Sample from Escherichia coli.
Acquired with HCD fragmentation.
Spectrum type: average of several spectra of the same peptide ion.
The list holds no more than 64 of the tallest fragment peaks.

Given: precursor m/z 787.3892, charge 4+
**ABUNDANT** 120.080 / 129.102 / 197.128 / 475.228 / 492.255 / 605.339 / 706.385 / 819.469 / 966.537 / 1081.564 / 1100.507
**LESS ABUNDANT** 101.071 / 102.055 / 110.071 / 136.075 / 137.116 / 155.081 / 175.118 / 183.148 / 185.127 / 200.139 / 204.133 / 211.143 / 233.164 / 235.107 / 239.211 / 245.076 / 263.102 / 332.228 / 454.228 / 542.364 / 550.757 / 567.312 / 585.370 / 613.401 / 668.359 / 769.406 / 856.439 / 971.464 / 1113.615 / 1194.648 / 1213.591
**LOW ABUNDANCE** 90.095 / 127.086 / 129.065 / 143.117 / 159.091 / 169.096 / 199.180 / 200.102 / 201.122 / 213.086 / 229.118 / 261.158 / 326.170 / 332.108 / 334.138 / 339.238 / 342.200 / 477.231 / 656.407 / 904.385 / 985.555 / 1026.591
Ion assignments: 175.118: y1, 492.255: y4, 605.339: y5, 706.385: y6, 819.469: y7, 966.537: y8, 1081.564: y9, 1194.648: y10, 263.102: b2, 475.228: y4-NH3, 235.107: a2, 127.086: internal PG-CO, 155.081: internal PG, 183.148: internal LP-CO, 201.122: internal ID-CO, 211.143: internal LP, 229.118: internal ID, 233.164: internal FL-CO, 245.076: internal DE, 261.158: internal FL, 332.108: internal SDE, 342.200: internal LID, 477.231: internal DFLT, 101.071: Imm-Q, 102.055: Imm-E, 120.080: Imm-F, 136.075: Imm-Y
Plausible peptides: {"FDDAARLM[Oxidation]EQITTSDELIDFLTLPGYR": 0.90}
Molecular formula: C139H216N34O47S
Share of listed intensity explained: 56%
From protein: Malate synthase A (aceB, P08997)
Location: 504-530
Order not fixed by the main ion series: F1-D2, D3-L17, P24-Y26